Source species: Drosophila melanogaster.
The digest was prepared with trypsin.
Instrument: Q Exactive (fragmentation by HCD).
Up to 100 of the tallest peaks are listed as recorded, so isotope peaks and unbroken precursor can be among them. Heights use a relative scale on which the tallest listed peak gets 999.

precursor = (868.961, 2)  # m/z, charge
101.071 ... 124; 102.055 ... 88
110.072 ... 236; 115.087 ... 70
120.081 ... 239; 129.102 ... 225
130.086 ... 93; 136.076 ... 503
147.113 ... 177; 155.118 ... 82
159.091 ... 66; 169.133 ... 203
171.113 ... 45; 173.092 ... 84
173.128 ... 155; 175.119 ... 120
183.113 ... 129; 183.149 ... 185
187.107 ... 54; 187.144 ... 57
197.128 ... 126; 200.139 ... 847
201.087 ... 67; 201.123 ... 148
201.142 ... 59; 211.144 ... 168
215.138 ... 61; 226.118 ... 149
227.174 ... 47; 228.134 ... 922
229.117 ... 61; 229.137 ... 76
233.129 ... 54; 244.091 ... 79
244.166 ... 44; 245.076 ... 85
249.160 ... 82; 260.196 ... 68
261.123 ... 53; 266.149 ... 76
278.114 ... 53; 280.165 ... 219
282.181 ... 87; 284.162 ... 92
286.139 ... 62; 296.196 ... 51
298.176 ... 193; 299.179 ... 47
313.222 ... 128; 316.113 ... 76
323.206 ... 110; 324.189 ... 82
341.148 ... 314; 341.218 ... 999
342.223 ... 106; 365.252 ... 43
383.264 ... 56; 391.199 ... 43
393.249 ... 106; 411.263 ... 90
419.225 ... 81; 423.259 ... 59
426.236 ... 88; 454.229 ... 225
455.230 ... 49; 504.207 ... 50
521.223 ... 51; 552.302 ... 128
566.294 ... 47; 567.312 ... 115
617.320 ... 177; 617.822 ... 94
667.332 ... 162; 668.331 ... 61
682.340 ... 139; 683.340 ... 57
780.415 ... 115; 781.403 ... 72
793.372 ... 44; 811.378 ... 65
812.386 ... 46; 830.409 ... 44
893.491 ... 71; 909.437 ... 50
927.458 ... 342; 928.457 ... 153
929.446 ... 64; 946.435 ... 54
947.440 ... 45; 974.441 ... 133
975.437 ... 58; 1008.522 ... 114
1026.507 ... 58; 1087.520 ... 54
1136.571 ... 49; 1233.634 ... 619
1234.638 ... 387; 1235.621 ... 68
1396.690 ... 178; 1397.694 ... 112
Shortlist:
1. NLLYPQDILDEYIK [0.99]
Calculated mass: 1735.9033 Da
Share of listed intensity explained: 60%
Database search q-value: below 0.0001
Source protein: Tuberous sclerosis gene product-1 homolog (Tsc1, Q9U9A9)
Location: 664-677
Observed mass: 1735.907 Da
Order not shown by the fragments: N1-L2
Fragment annotation:
101.071	imm(Q)
102.055	imm(E)
129.102	y1-H2O
130.086	y1-NH3
136.076	imm(Y)
147.113	y1
200.139	a2
201.123	DI-CO internal
201.142	a2+i
226.118	PQ internal
227.174	LL internal
228.134	b2
229.117	DI internal
229.137	b2+i
233.129	YP-CO internal
244.091	QD internal
245.076	DE internal
260.196	y2
261.123	YP internal
313.222	a3
323.206	b3-H2O
324.189	b3-NH3
341.218	b3
342.223	b3+i
423.259	y3
454.229	PQDI internal
455.230	PQDI internal+i
504.207	YPQD internal
521.223	LDEY internal
552.302	y4
567.312	PQDIL internal
617.320	y10(2+)
617.822	y10(2+)+i
667.332	y5
668.331	y5+i
682.340	PQDILD internal
683.340	PQDILD internal+i
780.415	y6
893.491	y7
1008.522	y8
1136.571	y9
1233.634	y10
1234.638	y10+i
1396.690	y11
1397.694	y11+i